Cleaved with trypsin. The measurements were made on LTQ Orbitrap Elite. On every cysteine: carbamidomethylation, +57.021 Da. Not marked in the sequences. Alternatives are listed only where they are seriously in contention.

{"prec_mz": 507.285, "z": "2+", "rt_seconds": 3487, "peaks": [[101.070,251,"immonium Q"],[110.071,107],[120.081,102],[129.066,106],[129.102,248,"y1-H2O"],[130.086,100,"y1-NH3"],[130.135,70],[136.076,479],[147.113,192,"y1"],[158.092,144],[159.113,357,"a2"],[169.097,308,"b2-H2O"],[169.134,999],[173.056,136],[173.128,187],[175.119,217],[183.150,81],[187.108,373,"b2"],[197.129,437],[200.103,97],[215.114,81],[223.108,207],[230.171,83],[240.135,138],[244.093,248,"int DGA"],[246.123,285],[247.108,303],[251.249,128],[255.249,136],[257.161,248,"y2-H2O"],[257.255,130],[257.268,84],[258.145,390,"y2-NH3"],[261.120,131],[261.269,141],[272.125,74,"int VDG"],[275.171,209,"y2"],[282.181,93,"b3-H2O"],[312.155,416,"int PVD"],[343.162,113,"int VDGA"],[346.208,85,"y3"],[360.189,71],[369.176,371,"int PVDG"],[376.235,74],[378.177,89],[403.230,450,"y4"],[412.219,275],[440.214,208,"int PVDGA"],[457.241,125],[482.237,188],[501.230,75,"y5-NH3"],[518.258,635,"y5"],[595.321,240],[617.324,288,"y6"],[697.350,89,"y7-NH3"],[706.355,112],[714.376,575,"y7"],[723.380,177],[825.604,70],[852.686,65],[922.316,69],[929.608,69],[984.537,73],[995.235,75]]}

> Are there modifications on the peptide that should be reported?
Negative.

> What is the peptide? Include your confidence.
1. VSLPVDGAQK	firm